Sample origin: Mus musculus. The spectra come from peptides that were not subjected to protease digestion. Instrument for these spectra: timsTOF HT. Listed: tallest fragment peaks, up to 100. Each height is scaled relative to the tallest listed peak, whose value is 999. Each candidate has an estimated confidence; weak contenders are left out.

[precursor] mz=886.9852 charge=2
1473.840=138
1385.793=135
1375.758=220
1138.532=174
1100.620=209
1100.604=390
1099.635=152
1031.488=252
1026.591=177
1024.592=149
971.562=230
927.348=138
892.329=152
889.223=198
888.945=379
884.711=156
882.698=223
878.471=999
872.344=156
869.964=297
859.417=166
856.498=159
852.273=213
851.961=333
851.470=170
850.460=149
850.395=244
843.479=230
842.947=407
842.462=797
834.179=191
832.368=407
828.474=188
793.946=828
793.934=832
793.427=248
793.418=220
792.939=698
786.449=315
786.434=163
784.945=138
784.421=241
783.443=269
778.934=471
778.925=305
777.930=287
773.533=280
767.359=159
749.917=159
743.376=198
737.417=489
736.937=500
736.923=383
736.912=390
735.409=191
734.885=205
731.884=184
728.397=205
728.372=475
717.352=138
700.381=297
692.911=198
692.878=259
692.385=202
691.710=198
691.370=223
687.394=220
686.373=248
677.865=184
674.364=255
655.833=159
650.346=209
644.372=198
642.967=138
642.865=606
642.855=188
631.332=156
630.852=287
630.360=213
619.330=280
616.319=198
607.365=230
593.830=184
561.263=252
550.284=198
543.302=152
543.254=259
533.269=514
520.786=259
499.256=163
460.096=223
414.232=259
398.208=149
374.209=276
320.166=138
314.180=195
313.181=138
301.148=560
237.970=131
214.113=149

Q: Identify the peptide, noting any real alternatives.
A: SVNPYLQGKRLDNVVA
Posterior probability: 99%

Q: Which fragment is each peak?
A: b3 = 301.15, int. QGK = 314.18, int. PYL = 374.21, b4 = 398.21, y5-H2O = 499.26, a5 = 533.27, b5-H2O = 543.25, b5 = 561.26, b6 = 674.36, b12-NH3^2 = 677.87, b12^2 = 686.37, y13-NH3^2 = 728.40, b13-NH3^2 = 734.89, y13^2 = 736.91, y13^2 isotope = 737.42, b14-NH3^2 = 784.42, y14-H2O^2 = 784.95, y7 = 786.45, b14^2 = 792.94, y14^2 = 793.93, b15^2 = 842.46, y15^2 = 843.48, b8 = 859.42, prec-NH3^2 = 878.47, y9 = 971.56, y10 = 1099.64, y12 = 1375.76

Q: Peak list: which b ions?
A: b3, b4, b5, b6, b8, b12, b14 and b15.